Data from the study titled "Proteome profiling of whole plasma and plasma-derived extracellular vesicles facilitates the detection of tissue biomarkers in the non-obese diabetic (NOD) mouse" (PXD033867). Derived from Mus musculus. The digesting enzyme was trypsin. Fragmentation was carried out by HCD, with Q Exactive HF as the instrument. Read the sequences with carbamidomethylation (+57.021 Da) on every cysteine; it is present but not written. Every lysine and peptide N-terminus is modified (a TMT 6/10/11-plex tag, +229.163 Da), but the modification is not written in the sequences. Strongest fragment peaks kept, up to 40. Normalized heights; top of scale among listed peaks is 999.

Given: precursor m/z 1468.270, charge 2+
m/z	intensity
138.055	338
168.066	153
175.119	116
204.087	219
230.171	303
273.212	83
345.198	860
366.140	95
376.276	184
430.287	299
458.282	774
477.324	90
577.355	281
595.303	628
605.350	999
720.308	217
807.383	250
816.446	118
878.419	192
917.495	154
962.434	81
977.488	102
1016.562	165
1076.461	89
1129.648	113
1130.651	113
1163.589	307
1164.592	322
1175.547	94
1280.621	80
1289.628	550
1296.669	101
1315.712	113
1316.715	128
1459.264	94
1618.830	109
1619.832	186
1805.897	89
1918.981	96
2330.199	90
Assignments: y1 +K 376.28 | y2 +T 477.32 | b17^2 1280.62 | b12-17^2 977.49 | parent-18^2 1459.26 | tag ion 230.17
Leading candidate: KDMEDLENVFYQMIDETK
Probability: 0.20
Not ruled out: DKMEDLENVFYQMIDETK, 0.15
The peaks leave doubt about the order of one residue pair.
Measured neutral mass: 2934.525 Da